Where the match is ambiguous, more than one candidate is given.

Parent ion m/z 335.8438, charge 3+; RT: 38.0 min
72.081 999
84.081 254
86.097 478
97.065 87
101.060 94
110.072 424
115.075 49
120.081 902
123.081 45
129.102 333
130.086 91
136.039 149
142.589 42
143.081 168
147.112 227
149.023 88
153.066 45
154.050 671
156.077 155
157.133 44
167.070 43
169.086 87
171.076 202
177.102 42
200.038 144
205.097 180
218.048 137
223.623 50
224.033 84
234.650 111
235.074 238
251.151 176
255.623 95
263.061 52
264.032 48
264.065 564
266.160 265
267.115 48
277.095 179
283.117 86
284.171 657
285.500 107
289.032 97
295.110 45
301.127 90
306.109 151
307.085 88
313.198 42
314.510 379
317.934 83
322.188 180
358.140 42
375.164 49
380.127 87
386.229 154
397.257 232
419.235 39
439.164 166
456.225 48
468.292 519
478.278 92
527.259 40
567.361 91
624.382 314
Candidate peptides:
- SM[+15.9949]FGVAIHK (firm)
Mods: oxidation on M2 | Theoretical neutral mass: 1004.5113 Da | Mass error: -1.8 ppm | Matched intensity: 65% | Bond coverage: 7 of 8 | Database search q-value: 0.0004 | Protein match: Kelch-like protein 41 (Klhl41, A2AUC9) | Position in protein: 486-494 | Observed mass: 1004.510 Da | Stretches of unproven order: S1-M2
Assignments:
72.081 999 imm. V
84.081 254 imm. K-NH3
86.097 478 imm. L/I
97.065 87 n/a
101.060 94 n/a
110.072 424 imm. H
115.075 49 n/a
120.081 902 imm. F
123.081 45 n/a
129.102 333 y1-H2O
130.086 91 y1-NH3
136.039 149 n/a
142.589 42 y2^2
143.081 168 n/a
147.112 227 y1
149.023 88 n/a
153.066 45 n/a
154.050 671 n/a
156.077 155 n/a
157.133 44 n/a
167.070 43 n/a
169.086 87 n/a
171.076 202 b2-CH4SO
177.102 42 internal FG-CO
200.038 144 n/a
205.097 180 internal FG
218.048 137 n/a
223.623 50 n/a
224.033 84 n/a
234.650 111 y4^2
235.074 238 b2
251.151 176 internal IH
255.623 95 n/a
263.061 52 n/a
264.032 48 n/a
264.065 564 n/a
266.160 265 y2-H2O
267.115 48 internal M[+15.9949]F-CO
277.095 179 n/a
283.117 86 n/a
284.171 657 y2
285.500 107 n/a
289.032 97 n/a
295.110 45 internal M[+15.9949]F
301.127 90 n/a
306.109 151 n/a
307.085 88 n/a
313.198 42 n/a
314.510 379 precursor-CH4SO^3
317.934 83 n/a
322.188 180 internal AIH
358.140 42 n/a
375.164 49 b4-CH4SO
380.127 87 n/a
386.229 154 y7^2
397.257 232 y3
419.235 39 n/a
439.164 166 b4
456.225 48 n/a
468.292 519 y4
478.278 92 n/a
527.259 40 n/a
567.361 91 y5
624.382 314 y6

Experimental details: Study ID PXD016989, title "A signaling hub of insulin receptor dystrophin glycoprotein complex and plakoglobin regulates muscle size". Sample species: Mus musculus. Protease for the digest: trypsin. Fragment spectra were generated by HCD and measured on Q Exactive.